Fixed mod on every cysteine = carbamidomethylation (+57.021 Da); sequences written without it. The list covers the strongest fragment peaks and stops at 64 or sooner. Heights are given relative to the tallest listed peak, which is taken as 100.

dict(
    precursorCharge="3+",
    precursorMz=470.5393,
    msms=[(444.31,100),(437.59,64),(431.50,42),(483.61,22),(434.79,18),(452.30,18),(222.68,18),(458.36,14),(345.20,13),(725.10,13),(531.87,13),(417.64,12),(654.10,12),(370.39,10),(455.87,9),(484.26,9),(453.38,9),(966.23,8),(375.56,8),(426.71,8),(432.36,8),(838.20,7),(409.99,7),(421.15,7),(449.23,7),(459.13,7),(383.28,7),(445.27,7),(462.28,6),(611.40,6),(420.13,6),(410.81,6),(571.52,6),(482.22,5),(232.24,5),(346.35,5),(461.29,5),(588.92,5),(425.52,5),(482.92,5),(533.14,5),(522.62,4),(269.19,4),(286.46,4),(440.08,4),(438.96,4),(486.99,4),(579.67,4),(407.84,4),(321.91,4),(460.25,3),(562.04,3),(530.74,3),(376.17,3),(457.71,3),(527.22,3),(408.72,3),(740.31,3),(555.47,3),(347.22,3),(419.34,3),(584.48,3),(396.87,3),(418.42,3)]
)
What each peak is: y4 (444.31), y4^2 (222.68), b4 (461.29), b8 (966.23), b8^2 (483.61), y4 13C (445.27)
ID: DEESKMVM[Oxidation]PGDR - 0.55; DEESKM[Oxidation]VMPGDR - 0.40
Too few site-determining ions to place the modification firmly.
Observed mass: 1408.596 Da

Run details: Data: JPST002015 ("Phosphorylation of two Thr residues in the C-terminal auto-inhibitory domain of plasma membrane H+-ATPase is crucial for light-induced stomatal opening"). The origin of the sample is Arabidopsis thaliana. Guard cell protoplasts stopped with TCA; urea lysis, reduction/alkylation, Lys-C/trypsin digestion, phosphopeptide enrichment by HAMMOC (lactic acid-modified titania); nanoLC-MS/MS on C18, LTQ-Orbitrap, DDA top-10. The sample: material: guard cell protoplasts; extract: phosphopeptides (HAMMOC enrichment). Peptides were generated by digestion with trypsin. Source instrument: LTQ Orbitrap. Fragment tolerance: 0.5 m/z.